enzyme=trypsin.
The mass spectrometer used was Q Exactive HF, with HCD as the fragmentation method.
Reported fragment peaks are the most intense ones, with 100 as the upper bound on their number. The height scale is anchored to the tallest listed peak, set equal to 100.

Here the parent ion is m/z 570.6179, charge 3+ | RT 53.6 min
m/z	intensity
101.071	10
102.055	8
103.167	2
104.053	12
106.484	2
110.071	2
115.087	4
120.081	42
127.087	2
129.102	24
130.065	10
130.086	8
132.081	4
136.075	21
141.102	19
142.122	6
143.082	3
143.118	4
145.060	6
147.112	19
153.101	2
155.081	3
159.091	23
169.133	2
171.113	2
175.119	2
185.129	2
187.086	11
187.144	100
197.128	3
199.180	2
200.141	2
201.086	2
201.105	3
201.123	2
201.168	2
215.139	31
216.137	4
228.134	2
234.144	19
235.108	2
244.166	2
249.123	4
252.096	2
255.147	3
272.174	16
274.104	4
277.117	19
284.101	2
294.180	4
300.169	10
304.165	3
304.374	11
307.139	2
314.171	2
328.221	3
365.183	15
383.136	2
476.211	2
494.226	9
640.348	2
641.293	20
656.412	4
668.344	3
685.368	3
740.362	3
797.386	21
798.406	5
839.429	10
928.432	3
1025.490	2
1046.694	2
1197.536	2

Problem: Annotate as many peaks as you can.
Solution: 147.112: y1 +K, 234.144: y2 +S, 365.183: y3 +M, 494.226: y4 +E, 641.293: y5 +F, 740.362: y6 +V, 797.386: y7 +G, 928.432: y8 +M, 1025.490: y9 +P, 215.139: b2 +TI, 328.221: b3 +L, 685.368: b6 +WNG, 129.102: y1-H2O, 130.086: y1-NH3, 216.137: y2-H2O, 476.211: y4-H2O, 197.128: b2-H2O, 668.344: b6-NH3, 187.144: a2, 127.087: int(GP-CO), 155.081: int(GP), 249.123: int(FE-CO), 272.174: int(LW-CO), 277.117: int(FE), 300.169: int(LW), 304.165: int(GVF), 102.055: imm(E), 104.053: imm(M), 120.081: imm(F), 159.091: imm(W)

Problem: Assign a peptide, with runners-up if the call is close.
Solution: {"TILWNGPMGVFEMSK": "99%"}

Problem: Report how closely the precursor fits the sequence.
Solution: The error is +0.1 ppm relative to the theoretical m/z of 570.6178.

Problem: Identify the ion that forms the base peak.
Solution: m/z 187.144 is due to a2, that is, the first 2 residues (TI), charge 1+, minus CO.